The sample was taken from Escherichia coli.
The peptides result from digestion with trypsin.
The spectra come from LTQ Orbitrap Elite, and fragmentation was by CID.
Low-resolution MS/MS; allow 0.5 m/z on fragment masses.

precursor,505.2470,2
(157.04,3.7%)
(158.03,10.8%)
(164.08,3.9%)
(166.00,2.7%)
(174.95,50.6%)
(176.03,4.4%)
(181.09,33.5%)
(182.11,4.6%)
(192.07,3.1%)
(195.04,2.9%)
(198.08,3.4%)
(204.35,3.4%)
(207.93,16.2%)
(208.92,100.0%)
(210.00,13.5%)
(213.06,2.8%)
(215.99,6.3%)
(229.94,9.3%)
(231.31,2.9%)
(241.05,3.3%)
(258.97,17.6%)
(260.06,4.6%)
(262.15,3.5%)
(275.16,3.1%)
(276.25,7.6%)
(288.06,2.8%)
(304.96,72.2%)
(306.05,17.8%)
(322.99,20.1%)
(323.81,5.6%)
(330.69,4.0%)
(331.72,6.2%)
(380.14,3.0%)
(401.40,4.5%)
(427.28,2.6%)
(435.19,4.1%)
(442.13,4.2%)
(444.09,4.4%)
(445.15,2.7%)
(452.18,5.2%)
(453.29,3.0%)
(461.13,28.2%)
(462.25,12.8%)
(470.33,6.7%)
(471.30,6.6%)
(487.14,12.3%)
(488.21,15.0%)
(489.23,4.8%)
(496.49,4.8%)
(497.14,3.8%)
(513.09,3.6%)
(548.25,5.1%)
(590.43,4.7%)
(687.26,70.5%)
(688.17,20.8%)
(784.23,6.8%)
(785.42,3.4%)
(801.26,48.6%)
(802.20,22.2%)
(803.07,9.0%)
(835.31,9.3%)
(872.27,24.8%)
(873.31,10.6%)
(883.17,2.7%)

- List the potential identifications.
  HANPQTADR
Reliability: 0.99
Not ruled out: -

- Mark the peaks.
  b2 208.92; b3-H2O 304.96; y6 687.26; y1 174.95; y7 801.26; a2 181.09; y8 872.27; y7 13C 802.20; y6 13C 688.17; b3 322.99; y1-NH3 158.03; y8 13C 873.31; b8 835.31; y7-NH3 784.23; b5 548.25; y4-H2O 444.09; y1-H2O 157.04; y7-NH3 13C 785.42

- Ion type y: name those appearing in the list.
  y1, y6, y7 and y8.

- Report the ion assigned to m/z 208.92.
  That's b2 at m/z 208.92, in other words the first 2 residues (HA), charge 1+.